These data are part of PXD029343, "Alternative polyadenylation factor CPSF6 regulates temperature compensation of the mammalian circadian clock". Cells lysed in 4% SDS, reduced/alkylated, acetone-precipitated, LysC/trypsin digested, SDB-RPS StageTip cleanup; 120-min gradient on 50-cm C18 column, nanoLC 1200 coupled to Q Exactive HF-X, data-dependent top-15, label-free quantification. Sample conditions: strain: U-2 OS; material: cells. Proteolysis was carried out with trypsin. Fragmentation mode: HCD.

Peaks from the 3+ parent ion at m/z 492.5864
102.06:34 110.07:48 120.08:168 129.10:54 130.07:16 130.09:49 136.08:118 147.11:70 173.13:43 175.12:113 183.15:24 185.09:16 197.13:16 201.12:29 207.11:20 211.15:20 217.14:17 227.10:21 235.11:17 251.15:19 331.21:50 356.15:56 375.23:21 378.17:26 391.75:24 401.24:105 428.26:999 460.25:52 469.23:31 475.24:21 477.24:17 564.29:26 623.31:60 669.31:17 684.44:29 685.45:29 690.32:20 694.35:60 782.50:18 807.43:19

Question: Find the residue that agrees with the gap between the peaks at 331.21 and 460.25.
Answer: The spacing of 129.04 matches glutamate (E), whose residue mass is 129.04.

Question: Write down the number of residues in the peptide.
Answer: The peptide is 13 residues long.

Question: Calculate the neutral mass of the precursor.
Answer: 1474.737 Da, calculated as (m/z − 1.00728) × 3.

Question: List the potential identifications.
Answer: {"EAPEELLAYEGVR": "very strong, 99%"}

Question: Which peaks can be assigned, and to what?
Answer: 175.12 = y1 +R; 331.21 = y3 +GV; 460.25 = y4 +E; 623.31 = y5 +Y; 694.35 = y6 +A; 807.43 = y7 +L; 669.31 = b6; 102.06 = a1; 356.15 = int. PEE; 469.23 = int. PEEL; 477.24 = int. LAYE; 136.08 = imm(Y)

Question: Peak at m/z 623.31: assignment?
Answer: Assignment for m/z 623.31: y5, i.e. the last 5 residues (YEGVR), charge 1+.

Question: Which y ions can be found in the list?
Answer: y1, y3, y4, y5, y6 and y7.

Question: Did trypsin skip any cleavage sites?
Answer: Zero missed sites.

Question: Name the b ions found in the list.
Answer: b6.